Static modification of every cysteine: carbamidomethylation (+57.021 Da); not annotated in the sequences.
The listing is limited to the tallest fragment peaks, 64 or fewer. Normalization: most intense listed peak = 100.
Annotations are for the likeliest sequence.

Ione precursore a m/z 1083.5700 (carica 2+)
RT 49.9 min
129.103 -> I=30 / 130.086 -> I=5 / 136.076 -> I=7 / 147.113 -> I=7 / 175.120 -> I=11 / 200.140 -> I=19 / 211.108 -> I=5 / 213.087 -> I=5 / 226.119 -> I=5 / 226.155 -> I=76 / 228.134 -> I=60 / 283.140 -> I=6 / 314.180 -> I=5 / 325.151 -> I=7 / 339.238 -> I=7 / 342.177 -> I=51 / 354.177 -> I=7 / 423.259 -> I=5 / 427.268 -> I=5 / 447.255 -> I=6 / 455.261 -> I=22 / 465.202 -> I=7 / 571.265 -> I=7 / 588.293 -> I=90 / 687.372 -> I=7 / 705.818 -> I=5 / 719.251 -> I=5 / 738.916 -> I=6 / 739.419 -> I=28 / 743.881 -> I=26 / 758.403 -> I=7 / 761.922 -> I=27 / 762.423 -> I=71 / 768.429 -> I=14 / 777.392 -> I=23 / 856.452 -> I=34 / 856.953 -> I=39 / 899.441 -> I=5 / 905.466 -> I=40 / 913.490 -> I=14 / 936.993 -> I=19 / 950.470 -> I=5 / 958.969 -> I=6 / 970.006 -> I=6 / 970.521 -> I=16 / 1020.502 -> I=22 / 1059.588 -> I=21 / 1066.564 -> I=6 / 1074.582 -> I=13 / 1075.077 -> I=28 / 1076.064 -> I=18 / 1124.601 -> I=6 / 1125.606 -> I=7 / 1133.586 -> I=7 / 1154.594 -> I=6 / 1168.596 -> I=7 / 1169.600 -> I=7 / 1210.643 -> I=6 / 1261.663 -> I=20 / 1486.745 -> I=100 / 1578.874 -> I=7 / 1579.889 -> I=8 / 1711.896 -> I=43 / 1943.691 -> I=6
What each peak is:
m/z 175.12: y1+
m/z 200.14: a2+
m/z 211.11: b2-NH3+
m/z 226.12: int. PQ
m/z 226.16: int. PK
m/z 228.13: b2+
m/z 283.14: int. PAN
m/z 314.18: a3+
m/z 325.15: b3-NH3+
m/z 339.24: int. LPK
m/z 342.18: b3+
m/z 354.18: int. PQQ
m/z 427.27: a4+
m/z 455.26: b4+
m/z 571.27: y5-NH3+
m/z 588.29: y5+
m/z 687.37: y6+
m/z 743.88: y13++
m/z 758.40: y7+
m/z 856.45: y15++
m/z 856.95: y15++ iso1
m/z 905.47: y8+
m/z 970.01: y17++
m/z 1020.50: y9+
m/z 1074.58: parent-H2O++
m/z 1075.08: parent-NH3++
m/z 1133.59: y10+
m/z 1486.75: y13+
m/z 1578.87: b14+
m/z 1579.89: b14+ iso1
m/z 1711.90: y15+
Top candidate: NLNLPKPQQIDFAVPANMR (high, 90%)
Modifications: none
Theoretical neutral mass: 2165.1415 Da
Share of listed intensity explained: 64%
Protein match: Persulfide dioxygenase ETHE1, mitochondrial (ETHE1, O95571)
Measured neutral mass: 2165.125 Da
Residues the ladder does not order: N1-L2, P5-K6, P7-Q9, P15-M18

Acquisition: The sample derives from Homo sapiens. Fragmentation | HCD.